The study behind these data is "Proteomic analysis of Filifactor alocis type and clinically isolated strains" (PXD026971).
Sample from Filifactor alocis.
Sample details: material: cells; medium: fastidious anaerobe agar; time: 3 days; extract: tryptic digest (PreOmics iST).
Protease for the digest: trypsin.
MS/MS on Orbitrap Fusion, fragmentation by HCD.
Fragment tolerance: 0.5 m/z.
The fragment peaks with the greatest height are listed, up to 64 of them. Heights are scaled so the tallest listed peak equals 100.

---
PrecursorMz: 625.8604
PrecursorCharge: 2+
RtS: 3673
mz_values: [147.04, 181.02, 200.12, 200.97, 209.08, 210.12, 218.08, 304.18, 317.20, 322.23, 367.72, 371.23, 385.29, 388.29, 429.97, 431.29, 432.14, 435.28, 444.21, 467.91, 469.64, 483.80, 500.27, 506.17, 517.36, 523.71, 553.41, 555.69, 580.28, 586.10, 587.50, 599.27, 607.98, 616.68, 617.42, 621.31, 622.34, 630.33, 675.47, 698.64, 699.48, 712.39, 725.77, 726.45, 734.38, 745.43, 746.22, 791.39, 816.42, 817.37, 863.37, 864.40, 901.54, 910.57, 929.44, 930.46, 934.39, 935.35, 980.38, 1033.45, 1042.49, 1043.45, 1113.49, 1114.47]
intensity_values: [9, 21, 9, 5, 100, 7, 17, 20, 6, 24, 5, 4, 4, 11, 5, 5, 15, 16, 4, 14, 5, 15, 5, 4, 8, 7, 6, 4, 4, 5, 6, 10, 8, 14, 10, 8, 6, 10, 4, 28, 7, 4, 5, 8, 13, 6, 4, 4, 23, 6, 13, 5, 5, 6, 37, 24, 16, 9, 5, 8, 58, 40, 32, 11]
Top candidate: HAIIADIEAVAK
Chance of being right: 0.99
PTMs: none
Formula: C56H95N15O17
Monoisotopic mass: 1249.7030 Da
Mass error: +2.6 ppm
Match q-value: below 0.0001
Order taken from the database: none
Peak labels:
209.08 b2
1042.49 y10
1043.45 y10 isotope
929.44 y9
1113.49 y11
930.46 y9 isotope
322.23 b3
816.42 y8
181.02 a2
304.18 b3-18
218.08 y2
934.39 b9
435.28 b4
616.68 parent-18^2+
467.91 b9^2+
734.38 b7
863.37 b8
388.29 y4
1114.47 y11 isotope
630.33 y6
935.35 b9 isotope
147.04 y1
200.12 y2-18
621.31 b6
1033.45 b10
317.20 y3
817.37 y8 isotope
745.43 y7
864.40 b8 isotope
500.27 y5-17
371.23 y4-17
506.17 b5